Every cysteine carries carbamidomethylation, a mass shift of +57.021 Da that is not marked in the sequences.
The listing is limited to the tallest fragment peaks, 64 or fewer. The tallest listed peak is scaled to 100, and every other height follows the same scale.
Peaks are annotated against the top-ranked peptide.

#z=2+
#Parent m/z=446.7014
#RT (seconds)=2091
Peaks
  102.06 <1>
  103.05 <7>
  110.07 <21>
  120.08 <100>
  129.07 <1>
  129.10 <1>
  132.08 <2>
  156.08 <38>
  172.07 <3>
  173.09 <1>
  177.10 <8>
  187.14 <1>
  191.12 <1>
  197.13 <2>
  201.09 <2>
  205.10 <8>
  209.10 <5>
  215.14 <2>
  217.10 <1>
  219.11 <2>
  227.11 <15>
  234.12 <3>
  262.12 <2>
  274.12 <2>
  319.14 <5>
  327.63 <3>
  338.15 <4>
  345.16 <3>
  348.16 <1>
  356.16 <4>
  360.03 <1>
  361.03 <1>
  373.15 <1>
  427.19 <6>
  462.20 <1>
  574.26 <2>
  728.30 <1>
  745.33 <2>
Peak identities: 156.08 y1 | 227.11 y2 | 356.16 y3 | 427.19 y4 | 574.26 y5 | 745.33 y7 | 205.10 b2 | 319.14 b3 | 209.10 y2-H2O | 338.15 y3-H2O | 728.30 y7-NH3 | 177.10 a2 | 172.07 GN internal | 173.09 AE-CO internal | 191.12 FA-CO internal | 201.09 AE internal | 219.11 FA internal | 234.12 NF-CO internal | 262.12 NF internal | 348.16 FAE internal | 462.20 NFAE internal | 102.06 imm E | 110.07 imm H | 120.08 imm F
Peptide candidates:
#1 FGNFAEAH (almost certain, 99%)
Chemical formula: C41H53N11O12
Calculated mass: 891.3875 Da
Mass error: +0.8 ppm
Explained intensity: 89%
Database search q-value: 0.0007
Residues whose order the peaks leave open: none

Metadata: Source organism: Synechococcus elongatus PCC 7942 = FACHB-805. The study examines how thylakoid membranes and photosynthetic complexes are formed in the cyanobacterium Synechococcus elongatus PCC 7942. Thylakoid biogenesis was modulated by light: cultures were grown 14 days under growth light or high light, then the high-light culture was moved to low light for 5 days. Thylakoid membrane proteomes were compared across these stages by label-free quantification. Conditions of this sample: strain: PCC 7942; material: isolated thylakoid membranes; genotype: wild type; medium: BG11; treatment: growth light (40 µmol photons m-2 s-1); time: 14 days. Proteins were proteolysed with trypsin. Instrument: Q Exactive.